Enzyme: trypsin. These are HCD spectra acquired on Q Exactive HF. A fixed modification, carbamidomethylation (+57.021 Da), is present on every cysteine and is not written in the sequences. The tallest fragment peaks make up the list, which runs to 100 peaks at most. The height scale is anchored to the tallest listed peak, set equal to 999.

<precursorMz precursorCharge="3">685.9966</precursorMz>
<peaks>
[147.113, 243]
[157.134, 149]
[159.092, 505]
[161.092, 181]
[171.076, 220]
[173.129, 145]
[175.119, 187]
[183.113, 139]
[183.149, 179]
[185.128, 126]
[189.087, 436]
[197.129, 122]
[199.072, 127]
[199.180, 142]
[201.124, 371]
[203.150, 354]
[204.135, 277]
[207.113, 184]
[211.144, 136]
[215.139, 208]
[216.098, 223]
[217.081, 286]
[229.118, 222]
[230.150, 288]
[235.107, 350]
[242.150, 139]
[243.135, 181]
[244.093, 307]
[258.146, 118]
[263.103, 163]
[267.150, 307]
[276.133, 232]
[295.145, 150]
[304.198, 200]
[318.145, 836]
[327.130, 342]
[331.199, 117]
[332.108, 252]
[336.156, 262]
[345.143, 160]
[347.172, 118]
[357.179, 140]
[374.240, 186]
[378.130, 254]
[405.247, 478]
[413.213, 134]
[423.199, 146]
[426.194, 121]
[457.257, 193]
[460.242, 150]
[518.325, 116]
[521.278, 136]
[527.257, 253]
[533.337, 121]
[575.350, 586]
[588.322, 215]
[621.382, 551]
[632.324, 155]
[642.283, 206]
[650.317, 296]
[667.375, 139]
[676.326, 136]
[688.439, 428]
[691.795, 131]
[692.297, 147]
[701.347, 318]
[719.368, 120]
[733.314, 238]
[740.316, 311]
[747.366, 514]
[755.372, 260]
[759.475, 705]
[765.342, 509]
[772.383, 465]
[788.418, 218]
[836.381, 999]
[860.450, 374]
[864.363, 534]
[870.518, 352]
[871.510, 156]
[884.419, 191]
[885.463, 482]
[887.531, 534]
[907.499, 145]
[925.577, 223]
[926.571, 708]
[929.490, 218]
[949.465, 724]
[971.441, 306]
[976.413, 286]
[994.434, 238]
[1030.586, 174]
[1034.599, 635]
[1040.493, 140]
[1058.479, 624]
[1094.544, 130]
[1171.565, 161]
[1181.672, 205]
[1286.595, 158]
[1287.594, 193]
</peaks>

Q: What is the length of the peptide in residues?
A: The peptide has 19 residues.

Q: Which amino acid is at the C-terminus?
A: Lysine (K).

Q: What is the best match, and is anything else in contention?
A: FSWAQGTDTILADEM(ox)GLGK
Certainty: 99%

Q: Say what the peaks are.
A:
147.113 y1
204.135 y2
374.240 y4
521.278 y5
650.317 y6
765.342 y7
836.381 y8
949.465 y9
235.107 b2
994.434 b9
701.347 y7-CH4SO
772.383 y8-CH4SO
885.463 y9-CH4SO
976.413 b9-H2O
207.113 a2
159.092 imm W

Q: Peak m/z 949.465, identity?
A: Identity of m/z 949.465: y9 - the last 9 residues (LADEMGLGK), charge 1+.

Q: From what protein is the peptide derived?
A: Chromodomain-helicase-DNA-binding protein 5 (CHD5, Q8TDI0), residues 713 to 731; number of other genes with the same peptide: 2.

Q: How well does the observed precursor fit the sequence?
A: Computed m/z 685.9946, giving +2.9 ppm error.

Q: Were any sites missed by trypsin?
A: No, none.